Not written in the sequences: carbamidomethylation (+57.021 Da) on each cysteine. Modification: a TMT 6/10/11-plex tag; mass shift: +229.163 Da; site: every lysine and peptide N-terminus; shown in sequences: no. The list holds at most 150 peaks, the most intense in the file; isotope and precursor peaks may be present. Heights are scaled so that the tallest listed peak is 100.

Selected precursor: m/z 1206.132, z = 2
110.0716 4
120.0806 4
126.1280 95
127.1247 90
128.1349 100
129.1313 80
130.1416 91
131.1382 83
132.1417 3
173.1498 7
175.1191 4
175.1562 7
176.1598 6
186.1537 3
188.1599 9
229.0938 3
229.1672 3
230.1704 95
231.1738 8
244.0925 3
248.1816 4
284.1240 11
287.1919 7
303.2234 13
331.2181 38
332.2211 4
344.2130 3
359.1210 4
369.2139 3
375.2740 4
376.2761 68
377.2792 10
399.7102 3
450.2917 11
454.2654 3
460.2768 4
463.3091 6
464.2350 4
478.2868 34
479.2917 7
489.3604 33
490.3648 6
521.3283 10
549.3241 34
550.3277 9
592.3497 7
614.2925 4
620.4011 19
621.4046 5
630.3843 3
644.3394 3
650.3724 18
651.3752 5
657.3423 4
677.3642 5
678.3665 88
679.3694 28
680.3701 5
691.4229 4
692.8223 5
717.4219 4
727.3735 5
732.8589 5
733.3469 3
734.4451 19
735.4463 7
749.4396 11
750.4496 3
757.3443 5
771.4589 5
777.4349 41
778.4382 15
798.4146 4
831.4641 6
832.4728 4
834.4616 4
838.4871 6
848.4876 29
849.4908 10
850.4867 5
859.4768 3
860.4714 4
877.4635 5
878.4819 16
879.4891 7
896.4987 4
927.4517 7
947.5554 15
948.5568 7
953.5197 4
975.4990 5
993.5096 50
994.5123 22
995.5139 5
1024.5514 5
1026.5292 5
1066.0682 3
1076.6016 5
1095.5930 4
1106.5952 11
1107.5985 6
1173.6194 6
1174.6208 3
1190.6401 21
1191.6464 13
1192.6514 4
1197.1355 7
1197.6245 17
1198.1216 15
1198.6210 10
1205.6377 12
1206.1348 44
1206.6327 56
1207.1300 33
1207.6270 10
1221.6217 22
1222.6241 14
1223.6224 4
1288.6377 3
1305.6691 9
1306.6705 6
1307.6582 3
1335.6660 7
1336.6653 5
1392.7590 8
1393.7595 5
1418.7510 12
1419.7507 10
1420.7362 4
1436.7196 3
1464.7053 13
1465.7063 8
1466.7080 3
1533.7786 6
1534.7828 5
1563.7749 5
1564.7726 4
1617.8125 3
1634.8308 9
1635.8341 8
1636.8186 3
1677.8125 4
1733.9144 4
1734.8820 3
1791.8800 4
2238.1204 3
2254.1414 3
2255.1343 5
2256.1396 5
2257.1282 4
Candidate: TFAEVTDLDNEVNNMLK
Probability correct: 99%
Modified residues: only the fixed ones; Theoretical neutral mass: 2410.2456 Da; Backbone bonds with an ion: 16 of 16; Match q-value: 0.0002; Source protein: Laminin subunit gamma-1 (LAMC1, P11047); Organism: Homo sapiens; Measured neutral mass: 2410.249 Da
Peak identities:
120.0806	immonium F
126.1280	reporter ion
127.1247	reporter ion
128.1349	reporter ion
129.1313	reporter ion
130.1416	reporter ion
131.1382	reporter ion
132.1417	reporter ion M+1
229.0938	internal NN
230.1704	tag ion
231.1738	tag ion M+1
244.0925	internal NE
303.2234	a1
331.2181	b1
332.2211	b1 M+1
359.1210	internal DNE
376.2761	y1
377.2792	y1 M+1
450.2917	a2
460.2768	b2-H2O
478.2868	b2
479.2917	b2 M+1
489.3604	y2
490.3648	y2 M+1
521.3283	a3
549.3241	b3
550.3277	b3 M+1
620.4011	y3
621.4046	y3 M+1
650.3724	a4
651.3752	a4 M+1
678.3665	b4
679.3694	b4 M+1
680.3701	b4 M+2
717.4219	y4-NH3
734.4451	y4
735.4463	y4 M+1
749.4396	a5
750.4496	a5 M+1
777.4349	b5
778.4382	b5 M+1
831.4641	y5-NH3
832.4728	y5-NH3 M+1
848.4876	y5
849.4908	y5 M+1
850.4867	a6
860.4714	b6-H2O
878.4819	b6
879.4891	b6 M+1
947.5554	y6
948.5568	y6 M+1
975.4990	b7-H2O
993.5096	b7
994.5123	b7 M+1
995.5139	b7 M+2
1076.6016	y7
1106.5952	b8
1107.5985	b8 M+1
1173.6194	y8-NH3
1174.6208	y8-NH3 M+1
1190.6401	y8
1191.6464	y8 M+1
1192.6514	y8 M+2
1197.1355	precursor-H2O(2+)
1197.6245	precursor-NH3(2+)
1198.1216	precursor-NH3(2+) M+1
1198.6210	precursor-NH3(2+) M+2
1206.1348	precursor(2+)
1206.6327	precursor(2+) M+1
1207.1300	precursor(2+) M+2
1207.6270	precursor(2+) M+3
1221.6217	b9
1222.6241	b9 M+1
1223.6224	b9 M+2
1288.6377	y9-NH3
1305.6691	y9
1306.6705	y9 M+1
1335.6660	b10
1336.6653	b10 M+1
1418.7510	y10
1419.7507	y10 M+1
1436.7196	a11
1464.7053	b11
1465.7063	b11 M+1
1466.7080	b11 M+2
1533.7786	y11
1534.7828	y11 M+1
1563.7749	b12
1564.7726	b12 M+1
1617.8125	y12-NH3
1634.8308	y12
1635.8341	y12 M+1
1677.8125	b13

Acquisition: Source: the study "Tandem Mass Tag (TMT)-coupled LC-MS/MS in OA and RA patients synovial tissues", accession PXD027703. The sample was sourced from Homo sapiens. Recorded for this sample: run type: fraction series; material: synovial tissue; mixed groups: rheumatoid arthritis pools and osteoarthritis pools; extract: high pH reversed-phase peptide fraction. Peptides were generated by digestion with trypsin. Run on Q Exactive, fragmented with HCD.